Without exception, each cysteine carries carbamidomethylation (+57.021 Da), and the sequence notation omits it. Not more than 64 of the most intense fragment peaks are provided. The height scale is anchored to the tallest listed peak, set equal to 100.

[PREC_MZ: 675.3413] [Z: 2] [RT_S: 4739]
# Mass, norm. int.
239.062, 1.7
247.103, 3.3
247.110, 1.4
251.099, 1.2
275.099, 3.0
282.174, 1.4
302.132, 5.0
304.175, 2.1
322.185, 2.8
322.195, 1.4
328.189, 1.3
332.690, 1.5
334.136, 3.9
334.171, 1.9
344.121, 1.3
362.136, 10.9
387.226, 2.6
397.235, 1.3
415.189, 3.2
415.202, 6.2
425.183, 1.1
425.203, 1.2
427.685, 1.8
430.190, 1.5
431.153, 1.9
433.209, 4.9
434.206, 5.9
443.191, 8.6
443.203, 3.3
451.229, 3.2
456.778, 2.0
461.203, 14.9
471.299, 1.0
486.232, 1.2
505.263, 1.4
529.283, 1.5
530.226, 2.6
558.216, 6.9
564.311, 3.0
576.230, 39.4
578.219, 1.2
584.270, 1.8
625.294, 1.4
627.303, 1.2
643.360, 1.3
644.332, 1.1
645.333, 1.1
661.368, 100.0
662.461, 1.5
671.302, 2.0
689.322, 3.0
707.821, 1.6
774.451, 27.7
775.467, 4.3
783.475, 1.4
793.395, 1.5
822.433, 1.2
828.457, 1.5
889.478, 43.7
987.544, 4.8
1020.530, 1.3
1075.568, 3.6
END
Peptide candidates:
- [Gln->pyro-Glu]-QYSVDLPIEFR - secure, 99%
Precursor mass error: +1.3 ppm | Share of listed intensity explained: 80% | Bonds covered: 8 of 10
Peak identities: 247.110 a2+ | 275.099 b2+ | 304.175 y2-H2O+ | 322.185 y2+ | 328.189 VDL internal | 334.136 a3+ | 344.121 b3-H2O+ | 362.136 b3+ | 433.209 a4+ | 434.206 y3-NH3+ | 443.191 b4-H2O+ | 451.229 y3+ | 461.203 b4+ | 529.283 y9-H2O++ | 558.216 b5-H2O+ | 564.311 y4+ | 576.230 b5+ | 643.360 y5-H2O+ | 644.332 y5-NH3+ | 661.368 y5+ | 671.302 b6-H2O+ | 689.322 b6+ | 774.451 y6+ | 889.478 y7+ | 1075.568 y9+

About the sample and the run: The material is from Flavobacterium johnsoniae. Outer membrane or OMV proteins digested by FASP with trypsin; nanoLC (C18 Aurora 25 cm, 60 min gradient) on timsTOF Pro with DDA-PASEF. Sample details: medium: CYE medium. Proteins were proteolysed with trypsin. Data acquired on timsTOF Pro.